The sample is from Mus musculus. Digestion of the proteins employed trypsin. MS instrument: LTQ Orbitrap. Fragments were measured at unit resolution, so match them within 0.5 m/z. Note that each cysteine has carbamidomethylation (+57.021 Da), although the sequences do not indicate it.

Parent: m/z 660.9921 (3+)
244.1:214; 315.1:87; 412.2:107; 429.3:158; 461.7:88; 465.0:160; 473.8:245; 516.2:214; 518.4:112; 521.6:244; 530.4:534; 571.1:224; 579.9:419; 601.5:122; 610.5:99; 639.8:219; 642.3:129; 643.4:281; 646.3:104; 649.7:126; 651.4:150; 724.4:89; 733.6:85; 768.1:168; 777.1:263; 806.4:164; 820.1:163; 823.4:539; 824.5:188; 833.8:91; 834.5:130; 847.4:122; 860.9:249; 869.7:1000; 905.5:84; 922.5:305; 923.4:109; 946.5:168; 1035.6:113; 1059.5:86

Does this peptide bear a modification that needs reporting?
No.

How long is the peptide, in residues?
Its length is 18 residues.

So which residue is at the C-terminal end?
Lysine (K)

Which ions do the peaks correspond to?
y2 +PK = 244.1 | y3 +A = 315.1 | y4 +N = 429.3 | y5 +S = 516.2 | y7 +CF = 823.4 | y8 +V = 922.5 | y8²⁺ = 461.7 | y9 +L = 1035.6 | y9²⁺ = 518.4 | y17³⁺ = 642.3 | b8 = 847.4 | b9 +V = 946.5 | b9²⁺ = 473.8 | b10 +L = 1059.5 | b10²⁺ = 530.4 | b11²⁺ +V = 579.9 | b13²⁺ +CF = 733.6 | b14²⁺ +S = 777.1 | b15²⁺ +N = 833.8 | b16²⁺ +A = 869.7 | y6-NH3 = 646.3 | y7-NH3 = 806.4 | b6-H2O = 643.4 | b13-H2O²⁺ = 724.4 | b14-H2O²⁺ = 768.1 | y7²⁺ or y4-NH3 = 412.2 | y7 M+1 = 824.5 | y8 M+1 = 923.4

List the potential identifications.
GSRDNMSVVLVCFSNAPK
Reliability: 0.99
Also possible: none in contention

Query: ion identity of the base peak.
The annotation at m/z 869.7 is b16²⁺, which stands for the first 16 residues (GSRDNMSVVLVCFSNA), charge 2+.

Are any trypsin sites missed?
1 found, after R3.

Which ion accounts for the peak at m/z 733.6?
m/z 733.6 is b13²⁺: the first 13 residues (GSRDNMSVVLVCF), charge 2+.

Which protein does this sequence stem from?
Protein phosphatase 1B (Ppm1b, P36993), residues 283 to 300.